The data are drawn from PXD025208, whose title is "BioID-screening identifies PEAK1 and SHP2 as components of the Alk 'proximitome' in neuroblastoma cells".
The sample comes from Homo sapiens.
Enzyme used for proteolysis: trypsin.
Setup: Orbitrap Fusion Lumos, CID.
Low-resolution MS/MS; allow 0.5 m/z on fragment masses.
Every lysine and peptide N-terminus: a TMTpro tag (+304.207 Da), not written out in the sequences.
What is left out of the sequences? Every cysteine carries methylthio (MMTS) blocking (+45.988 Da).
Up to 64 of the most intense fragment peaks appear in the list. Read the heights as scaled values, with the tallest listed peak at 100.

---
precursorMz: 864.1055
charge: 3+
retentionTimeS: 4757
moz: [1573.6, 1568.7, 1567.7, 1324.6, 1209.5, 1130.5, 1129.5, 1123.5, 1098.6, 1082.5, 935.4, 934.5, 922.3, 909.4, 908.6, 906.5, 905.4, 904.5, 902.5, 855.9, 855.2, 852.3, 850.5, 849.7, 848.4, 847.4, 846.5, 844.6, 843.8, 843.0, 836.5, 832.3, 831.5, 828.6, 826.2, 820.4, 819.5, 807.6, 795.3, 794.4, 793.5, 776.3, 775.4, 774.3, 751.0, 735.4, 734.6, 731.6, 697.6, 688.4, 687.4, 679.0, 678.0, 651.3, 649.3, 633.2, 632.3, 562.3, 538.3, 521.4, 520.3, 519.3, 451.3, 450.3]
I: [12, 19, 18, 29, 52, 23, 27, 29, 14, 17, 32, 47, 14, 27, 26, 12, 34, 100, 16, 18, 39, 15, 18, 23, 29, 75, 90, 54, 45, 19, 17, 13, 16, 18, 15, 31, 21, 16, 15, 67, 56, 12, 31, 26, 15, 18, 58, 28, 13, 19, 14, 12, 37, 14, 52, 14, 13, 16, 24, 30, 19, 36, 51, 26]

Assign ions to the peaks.
y1+ at 451.3, y2+ at 538.3, y7++ at 562.3, b10++ at 678.0, y3+ at 687.4, y11++ at 731.6, b11++ at 734.6, y4+ at 774.3, b4+ at 775.4, b4+ isotope at 776.3, y13++ at 843.8, b5+ at 904.5, b5+ isotope at 905.4, y14++ at 908.6, b14++ at 909.4, y7+ at 1123.5, b7+ at 1129.5, b7+ isotope at 1130.5

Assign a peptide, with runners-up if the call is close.
1. EELVEPQGPAISDFSCSK [0.99]

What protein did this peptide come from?
Very large A-kinase anchor protein (CRYBG3, Q68DQ2), residues 424 to 441.

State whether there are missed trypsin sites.
Zero.

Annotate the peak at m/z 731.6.
mz=731.6; ion=y11++; description=the last 11 residues (GPAISDFSCSK), charge 2+